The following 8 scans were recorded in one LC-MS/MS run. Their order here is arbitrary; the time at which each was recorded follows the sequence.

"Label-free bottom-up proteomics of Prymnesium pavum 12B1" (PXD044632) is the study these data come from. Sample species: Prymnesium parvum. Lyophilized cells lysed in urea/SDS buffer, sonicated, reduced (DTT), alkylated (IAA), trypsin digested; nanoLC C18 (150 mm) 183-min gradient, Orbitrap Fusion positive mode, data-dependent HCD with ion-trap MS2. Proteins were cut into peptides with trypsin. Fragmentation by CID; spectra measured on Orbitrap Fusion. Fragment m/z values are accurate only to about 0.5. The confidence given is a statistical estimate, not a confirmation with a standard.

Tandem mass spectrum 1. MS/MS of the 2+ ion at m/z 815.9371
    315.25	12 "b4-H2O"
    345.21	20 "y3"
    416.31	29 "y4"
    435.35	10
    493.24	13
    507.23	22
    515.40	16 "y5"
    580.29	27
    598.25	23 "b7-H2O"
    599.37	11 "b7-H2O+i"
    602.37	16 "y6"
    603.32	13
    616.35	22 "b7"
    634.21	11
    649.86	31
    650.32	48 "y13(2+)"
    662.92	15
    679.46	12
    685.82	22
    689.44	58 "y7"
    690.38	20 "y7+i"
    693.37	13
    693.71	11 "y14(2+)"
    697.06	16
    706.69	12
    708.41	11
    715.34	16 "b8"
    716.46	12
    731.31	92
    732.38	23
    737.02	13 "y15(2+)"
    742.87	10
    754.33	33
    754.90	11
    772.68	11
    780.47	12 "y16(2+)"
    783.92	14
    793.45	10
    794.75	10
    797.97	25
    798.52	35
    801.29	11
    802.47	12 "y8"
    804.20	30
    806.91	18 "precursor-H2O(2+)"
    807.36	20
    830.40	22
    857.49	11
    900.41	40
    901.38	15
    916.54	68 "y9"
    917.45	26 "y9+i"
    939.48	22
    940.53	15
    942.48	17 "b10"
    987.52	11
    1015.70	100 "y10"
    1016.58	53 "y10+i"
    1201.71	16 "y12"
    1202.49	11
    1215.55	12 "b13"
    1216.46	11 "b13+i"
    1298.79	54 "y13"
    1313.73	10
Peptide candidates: {"ASSSPSVVNISSVAGIR": 0.99}
RT (min): 83.7

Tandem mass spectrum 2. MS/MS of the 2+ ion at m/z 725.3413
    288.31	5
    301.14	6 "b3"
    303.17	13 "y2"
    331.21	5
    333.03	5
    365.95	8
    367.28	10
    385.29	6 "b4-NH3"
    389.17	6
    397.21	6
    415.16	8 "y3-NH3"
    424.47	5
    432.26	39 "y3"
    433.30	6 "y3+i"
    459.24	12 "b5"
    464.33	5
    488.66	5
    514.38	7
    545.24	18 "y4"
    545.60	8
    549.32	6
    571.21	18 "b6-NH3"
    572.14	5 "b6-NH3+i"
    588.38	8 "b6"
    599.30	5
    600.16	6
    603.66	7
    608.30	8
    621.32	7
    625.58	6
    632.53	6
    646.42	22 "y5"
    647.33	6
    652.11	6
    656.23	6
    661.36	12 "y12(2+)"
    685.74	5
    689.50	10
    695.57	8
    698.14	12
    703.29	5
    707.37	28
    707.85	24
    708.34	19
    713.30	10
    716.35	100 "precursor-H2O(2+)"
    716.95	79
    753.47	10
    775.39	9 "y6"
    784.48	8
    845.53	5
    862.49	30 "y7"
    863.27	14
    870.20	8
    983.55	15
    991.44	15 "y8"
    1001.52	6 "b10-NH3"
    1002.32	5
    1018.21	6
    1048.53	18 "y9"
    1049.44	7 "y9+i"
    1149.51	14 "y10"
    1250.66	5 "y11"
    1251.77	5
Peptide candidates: {"QATTGESETIEQR": 0.99}
RT (min): 26.7

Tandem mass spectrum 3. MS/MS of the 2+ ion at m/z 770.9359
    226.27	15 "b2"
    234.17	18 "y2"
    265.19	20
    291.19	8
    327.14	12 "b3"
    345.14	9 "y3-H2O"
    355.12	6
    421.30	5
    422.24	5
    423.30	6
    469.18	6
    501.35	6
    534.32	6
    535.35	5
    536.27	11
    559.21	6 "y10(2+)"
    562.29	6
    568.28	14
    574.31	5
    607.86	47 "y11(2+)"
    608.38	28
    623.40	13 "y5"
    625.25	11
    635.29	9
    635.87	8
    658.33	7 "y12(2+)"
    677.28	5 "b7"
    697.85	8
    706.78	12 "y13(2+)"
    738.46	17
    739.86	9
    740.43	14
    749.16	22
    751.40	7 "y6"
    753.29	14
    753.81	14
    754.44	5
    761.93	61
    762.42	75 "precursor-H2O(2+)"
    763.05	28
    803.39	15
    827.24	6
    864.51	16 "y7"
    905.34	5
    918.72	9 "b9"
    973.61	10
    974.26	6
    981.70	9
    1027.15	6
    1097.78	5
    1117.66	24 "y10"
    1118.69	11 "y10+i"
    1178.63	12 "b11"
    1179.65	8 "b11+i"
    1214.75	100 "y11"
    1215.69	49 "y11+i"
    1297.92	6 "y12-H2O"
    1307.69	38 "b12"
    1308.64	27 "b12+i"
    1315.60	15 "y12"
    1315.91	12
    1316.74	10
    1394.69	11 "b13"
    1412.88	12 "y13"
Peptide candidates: {"KPTPPGVLQFLESK": 0.99}
RT (min): 89.7

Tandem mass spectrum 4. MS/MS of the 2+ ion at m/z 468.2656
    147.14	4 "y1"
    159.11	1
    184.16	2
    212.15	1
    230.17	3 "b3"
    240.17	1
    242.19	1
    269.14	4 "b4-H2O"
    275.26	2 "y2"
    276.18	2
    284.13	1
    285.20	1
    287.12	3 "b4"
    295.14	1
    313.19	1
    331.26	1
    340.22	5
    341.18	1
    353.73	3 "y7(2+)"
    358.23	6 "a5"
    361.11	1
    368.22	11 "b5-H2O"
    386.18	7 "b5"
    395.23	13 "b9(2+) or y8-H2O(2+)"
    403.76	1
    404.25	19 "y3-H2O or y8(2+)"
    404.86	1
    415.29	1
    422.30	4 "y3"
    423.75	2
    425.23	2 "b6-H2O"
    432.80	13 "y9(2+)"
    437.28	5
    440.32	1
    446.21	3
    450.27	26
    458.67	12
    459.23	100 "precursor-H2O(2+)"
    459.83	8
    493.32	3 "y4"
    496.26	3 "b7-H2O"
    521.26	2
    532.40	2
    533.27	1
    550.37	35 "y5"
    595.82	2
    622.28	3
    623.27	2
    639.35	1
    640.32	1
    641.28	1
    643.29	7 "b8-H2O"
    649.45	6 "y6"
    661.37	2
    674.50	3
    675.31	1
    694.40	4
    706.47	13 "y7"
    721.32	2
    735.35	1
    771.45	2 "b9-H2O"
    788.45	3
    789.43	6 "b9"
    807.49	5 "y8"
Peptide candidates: {"AGTGVGAFKK": 0.99}
RT (min): 17.3

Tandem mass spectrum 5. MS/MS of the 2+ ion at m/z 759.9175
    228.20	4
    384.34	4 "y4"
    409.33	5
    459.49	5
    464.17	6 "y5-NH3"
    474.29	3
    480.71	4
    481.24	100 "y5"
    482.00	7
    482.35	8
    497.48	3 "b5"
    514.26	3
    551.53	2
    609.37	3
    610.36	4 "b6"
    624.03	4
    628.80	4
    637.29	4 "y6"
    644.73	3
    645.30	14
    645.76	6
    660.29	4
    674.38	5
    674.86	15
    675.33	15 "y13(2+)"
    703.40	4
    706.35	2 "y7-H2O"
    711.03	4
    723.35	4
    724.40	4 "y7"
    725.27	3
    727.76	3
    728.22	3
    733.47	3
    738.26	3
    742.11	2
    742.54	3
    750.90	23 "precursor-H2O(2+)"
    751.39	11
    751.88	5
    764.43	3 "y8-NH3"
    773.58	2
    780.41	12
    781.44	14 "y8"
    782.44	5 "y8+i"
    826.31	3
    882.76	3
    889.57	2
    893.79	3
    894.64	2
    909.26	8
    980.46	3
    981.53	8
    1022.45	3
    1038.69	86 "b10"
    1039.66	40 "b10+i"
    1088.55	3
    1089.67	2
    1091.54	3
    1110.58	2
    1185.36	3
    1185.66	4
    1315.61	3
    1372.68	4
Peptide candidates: {"GLLNVIQGSRPPPGN": 0.99}
RT (min): 82.2

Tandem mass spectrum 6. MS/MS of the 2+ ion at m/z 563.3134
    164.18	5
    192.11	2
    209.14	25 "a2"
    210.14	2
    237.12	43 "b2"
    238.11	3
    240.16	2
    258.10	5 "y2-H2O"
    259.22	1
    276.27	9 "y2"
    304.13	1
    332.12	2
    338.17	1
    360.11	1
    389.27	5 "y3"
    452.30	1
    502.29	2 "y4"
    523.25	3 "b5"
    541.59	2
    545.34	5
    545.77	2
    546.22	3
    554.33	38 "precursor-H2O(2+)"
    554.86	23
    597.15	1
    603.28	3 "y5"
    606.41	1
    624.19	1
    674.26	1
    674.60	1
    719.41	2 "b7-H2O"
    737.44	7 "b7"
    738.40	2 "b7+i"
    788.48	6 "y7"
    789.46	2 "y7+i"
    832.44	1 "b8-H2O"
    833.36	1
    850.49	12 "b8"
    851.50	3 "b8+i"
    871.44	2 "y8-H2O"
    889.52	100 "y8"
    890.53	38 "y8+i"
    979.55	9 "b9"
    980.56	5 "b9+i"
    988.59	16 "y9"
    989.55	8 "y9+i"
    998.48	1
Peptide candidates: {"HVTNATLIEK": 0.99}
RT (min): 24.1

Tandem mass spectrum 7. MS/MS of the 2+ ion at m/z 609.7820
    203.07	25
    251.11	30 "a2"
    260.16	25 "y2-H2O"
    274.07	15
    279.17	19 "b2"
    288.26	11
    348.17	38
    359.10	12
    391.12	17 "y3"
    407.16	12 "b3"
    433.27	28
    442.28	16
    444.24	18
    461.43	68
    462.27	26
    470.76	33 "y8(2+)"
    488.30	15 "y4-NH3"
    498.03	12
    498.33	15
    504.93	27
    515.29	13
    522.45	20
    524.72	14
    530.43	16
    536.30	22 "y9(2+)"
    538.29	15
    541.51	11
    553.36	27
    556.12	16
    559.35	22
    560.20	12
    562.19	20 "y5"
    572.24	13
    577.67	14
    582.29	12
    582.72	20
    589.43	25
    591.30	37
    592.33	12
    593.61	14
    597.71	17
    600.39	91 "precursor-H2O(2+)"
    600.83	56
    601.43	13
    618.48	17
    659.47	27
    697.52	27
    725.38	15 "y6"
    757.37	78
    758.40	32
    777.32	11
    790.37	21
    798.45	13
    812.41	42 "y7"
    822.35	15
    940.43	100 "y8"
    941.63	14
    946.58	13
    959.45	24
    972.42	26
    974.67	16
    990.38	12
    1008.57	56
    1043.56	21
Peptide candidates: {"FMQSYGNIMK": 0.99}
RT (min): 70.5

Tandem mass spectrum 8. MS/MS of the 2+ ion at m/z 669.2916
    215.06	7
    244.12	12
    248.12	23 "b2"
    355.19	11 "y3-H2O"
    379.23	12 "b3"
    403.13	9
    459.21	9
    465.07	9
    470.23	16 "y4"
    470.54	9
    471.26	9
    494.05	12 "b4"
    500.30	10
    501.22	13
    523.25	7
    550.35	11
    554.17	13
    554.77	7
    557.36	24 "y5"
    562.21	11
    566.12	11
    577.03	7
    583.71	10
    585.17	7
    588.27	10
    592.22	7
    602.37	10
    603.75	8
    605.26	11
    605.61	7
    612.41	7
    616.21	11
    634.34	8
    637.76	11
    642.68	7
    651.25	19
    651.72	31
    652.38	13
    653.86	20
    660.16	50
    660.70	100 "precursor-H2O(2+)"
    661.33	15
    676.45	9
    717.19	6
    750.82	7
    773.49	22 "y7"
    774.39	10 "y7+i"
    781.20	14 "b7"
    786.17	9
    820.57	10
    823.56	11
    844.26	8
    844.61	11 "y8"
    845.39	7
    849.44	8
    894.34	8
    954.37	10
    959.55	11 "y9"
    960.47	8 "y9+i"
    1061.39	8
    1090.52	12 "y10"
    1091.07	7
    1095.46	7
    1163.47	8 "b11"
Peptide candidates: {"SC(cam)MDATDSPVVR": 0.99}
RT (min): 43.9